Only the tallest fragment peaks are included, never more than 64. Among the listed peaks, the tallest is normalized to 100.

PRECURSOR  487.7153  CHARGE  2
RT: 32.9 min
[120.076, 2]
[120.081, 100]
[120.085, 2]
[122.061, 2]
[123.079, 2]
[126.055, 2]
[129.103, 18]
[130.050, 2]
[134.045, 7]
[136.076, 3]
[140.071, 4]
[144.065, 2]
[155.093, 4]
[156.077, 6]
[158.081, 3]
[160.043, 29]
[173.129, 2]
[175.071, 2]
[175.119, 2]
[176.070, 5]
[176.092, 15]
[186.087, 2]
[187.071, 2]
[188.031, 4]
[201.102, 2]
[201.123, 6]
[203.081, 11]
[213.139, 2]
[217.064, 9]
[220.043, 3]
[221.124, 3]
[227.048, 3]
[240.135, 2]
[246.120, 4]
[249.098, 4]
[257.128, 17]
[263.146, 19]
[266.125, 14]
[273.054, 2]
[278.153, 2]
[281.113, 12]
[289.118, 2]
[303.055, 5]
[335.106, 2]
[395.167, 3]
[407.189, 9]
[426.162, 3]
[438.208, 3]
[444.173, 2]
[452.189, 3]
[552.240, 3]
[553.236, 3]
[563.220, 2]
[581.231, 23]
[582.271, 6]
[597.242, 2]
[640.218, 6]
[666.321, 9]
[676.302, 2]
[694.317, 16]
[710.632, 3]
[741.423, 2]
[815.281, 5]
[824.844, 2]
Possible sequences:
1. HQEGEIFD (0.99)
PTMs: none | Chemical formula: C42H59N11O16 | Explained intensity: 45% | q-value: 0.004 | Protein: Large ribosomal subunit protein eL6 (RPL6, Q02878) | Taxon: Homo sapiens | Measured neutral mass: 973.416 Da | Residues whose order the peaks leave open: H1-Q2
Labelled peaks:
120.081 → F immonium
581.231 → b(5)
694.317 → b(6)
266.125 → b(2)
281.113 → y(2)
666.321 → a(6)
134.045 → y(1)
249.098 → b(2)-NH3
553.236 → a(5)
395.167 → b(3)
452.189 → b(4)
676.302 → b(6)-H2O
563.220 → b(5)-H2O
187.071 → int. EG
444.173 → int. QEGE

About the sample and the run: Sampled organism(s): Homo sapiens. Human gut organoids were induced to form enteroendocrine cells by transient NEUROG3 expression to map the hormones and peptides these cells secrete. Conditioned media from forskolin-stimulated organoids were split by a 10 kDa filter, and the endogenous peptide filtrate was analysed by LC-MS. Ileal enteroendocrine organoid secretomes are compared with control organoids in triplicate. Conditions of this sample: material: organoid conditioned medium; treatment: forskolin; dose: 10 µM; time: 24 h secretion after 5 days differentiation; extract: 10 kDa filtrate, endogenous peptides. The peptides come from proteins digested with trypsin. MS instrument: Q Exactive HF | fragmentation: HCD.